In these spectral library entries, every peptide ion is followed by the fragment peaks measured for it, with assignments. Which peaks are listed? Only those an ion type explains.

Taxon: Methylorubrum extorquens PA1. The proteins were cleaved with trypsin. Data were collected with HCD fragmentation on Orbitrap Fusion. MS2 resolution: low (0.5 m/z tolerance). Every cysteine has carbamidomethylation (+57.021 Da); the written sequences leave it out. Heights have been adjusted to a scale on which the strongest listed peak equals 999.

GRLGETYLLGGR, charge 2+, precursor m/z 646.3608
158.07	359	y1-NH3
175.19	999	y1
197.07	525	b2-NH3
214.13	308	b2
232.15	286	y2
272.09	367	y3-NH3
289.24	417	y3
402.20	545	y4
637.50	906	precursor-H2O++
678.41	395	y6
779.47	383	y7
890.57	340	b8
965.57	349	y9
1003.69	544	b9
1078.61	942	y10
1117.63	292	b11
Confidence in the match: firm

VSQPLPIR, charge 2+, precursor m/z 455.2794
157.17	32	y1-H2O
159.11	71	a2
169.14	61	b2-H2O
175.25	85	y1
187.09	60	b2
297.14	88	b3-H2O
368.23	78	y3-NH3
385.24	270	y3
386.23	26	y3 iso1
498.32	62	y4
595.42	999	y5
596.40	198	y5 iso1
706.52	45	y6-NH3
723.53	46	y6
810.65	38	y7
811.60	20	y7 iso1
Confidence in the match: firm

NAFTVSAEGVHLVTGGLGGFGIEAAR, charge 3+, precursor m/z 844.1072
120.21	705	Imm-F
158.18	594	a2
186.13	595	b2
333.12	981	b3
416.16	245	b4-H2O
434.22	228	b4
446.15	178	y4
616.45	257	y6
763.46	176	y7
820.42	245	y8 or b8
877.49	460	y9 or b9
920.63	147	y19++
956.25	347	y20++
999.88	999	y21++
1049.28	778	y22++
1099.91	821	y23++
1173.56	480	y24++
1205.78	287	y13
1206.73	232	y13 iso1
1417.84	189	y15
Confidence in the match: firm

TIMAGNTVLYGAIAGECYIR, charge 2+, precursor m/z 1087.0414
215.17	155	b2
346.14	164	b3
611.39	155	y4
740.54	186	y5
770.61	239	b8-H2O
797.39	678	y6
868.52	638	y7
981.62	609	y8
1109.67	999	y10
1110.53	224	y10 iso1
1272.62	758	y11
1273.67	310	y11 iso1
1385.76	383	y12
Confidence in the match: firm